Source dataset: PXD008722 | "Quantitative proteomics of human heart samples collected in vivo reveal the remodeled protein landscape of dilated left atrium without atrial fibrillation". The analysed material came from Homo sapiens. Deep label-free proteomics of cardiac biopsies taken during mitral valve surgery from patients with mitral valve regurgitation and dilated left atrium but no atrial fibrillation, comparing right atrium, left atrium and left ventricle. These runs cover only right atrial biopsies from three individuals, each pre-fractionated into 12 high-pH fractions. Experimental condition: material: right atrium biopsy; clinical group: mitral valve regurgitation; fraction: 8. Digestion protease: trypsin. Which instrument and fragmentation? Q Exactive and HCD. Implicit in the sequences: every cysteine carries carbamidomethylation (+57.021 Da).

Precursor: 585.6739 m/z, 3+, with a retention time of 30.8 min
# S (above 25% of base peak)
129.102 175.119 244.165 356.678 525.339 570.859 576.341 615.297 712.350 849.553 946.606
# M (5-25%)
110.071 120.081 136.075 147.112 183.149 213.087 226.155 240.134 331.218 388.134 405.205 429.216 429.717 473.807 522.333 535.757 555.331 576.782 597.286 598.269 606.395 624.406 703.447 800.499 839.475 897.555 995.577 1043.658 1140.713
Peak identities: 129.102 y1-H2O, 147.112 y1, 226.155 y2-H2O, 240.134 b2-H2O, 244.165 y2, 356.678 b6^2, 388.134 internal-EEE, 405.205 b7^2, 473.807 y9^2, 522.333 y10^2, 525.339 y5, 570.859 y11^2, 597.286 b5-H2O, 598.269 b5-NH3, 606.395 internal-PKVPAL, 615.297 b5, 624.406 y6, 712.350 b6, 849.553 y8, 946.606 y9, 1043.658 y10, 1140.713 y11
Likeliest peptide: KEEEVPPPPKVPALPK - confident
Modifications: none
Calculated monoisotopic mass: 1753.9978 Da
Protein: Titin (TTN, Q8WZ42)
Position in protein: 10344-10359
Species: Homo sapiens
Precursor neutral mass: 1754.000 Da